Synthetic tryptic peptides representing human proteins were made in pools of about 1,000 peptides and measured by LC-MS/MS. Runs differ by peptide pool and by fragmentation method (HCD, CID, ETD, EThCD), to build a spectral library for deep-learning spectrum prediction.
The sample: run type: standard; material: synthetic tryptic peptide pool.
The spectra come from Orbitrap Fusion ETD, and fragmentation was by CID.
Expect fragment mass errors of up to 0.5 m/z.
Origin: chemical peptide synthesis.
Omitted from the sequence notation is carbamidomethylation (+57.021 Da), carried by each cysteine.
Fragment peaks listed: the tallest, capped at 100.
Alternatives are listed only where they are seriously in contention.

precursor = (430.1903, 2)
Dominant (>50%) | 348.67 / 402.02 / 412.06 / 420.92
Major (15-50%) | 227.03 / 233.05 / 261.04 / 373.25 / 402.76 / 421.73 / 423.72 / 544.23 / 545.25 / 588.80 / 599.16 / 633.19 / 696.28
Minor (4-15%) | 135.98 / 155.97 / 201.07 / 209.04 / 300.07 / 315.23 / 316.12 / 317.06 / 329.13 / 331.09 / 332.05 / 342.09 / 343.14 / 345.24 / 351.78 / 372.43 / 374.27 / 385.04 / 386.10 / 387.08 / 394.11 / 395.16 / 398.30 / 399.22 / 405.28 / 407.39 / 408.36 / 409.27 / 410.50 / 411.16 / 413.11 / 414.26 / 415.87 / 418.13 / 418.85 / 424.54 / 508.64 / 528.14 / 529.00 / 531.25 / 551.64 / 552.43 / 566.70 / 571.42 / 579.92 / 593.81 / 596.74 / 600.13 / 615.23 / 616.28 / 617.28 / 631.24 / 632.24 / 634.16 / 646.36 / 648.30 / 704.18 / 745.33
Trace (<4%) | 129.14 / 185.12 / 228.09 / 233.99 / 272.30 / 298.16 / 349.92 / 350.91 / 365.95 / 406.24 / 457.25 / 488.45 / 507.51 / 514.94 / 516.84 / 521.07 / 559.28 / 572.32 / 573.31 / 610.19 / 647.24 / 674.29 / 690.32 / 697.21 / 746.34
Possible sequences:
  YPAWDAH 99%
Modified residues: none; Calculated mass: 858.3661 Da; Precursor error: -0.0 ppm; Measured neutral mass: 858.366 Da; Specificity: one end was not made by the enzyme; Residues the ladder does not order: none
Identified fragments: 348.67 (y6^2); 420.92 (precursor-18^2); 599.16 (y5); 633.19 (b5); 227.03 (y2); 696.28 (y6); 261.04 (b2); 233.05 (a2); 528.14 (y4); 600.13 (y5 M+1); 332.05 (b3); 615.23 (b5-18); 155.97 (y1); 634.16 (b5 M+1); 342.09 (y3); 209.04 (y2-18); 529.00 (y4 M+1); 704.18 (b6); 697.21 (y6 M+1)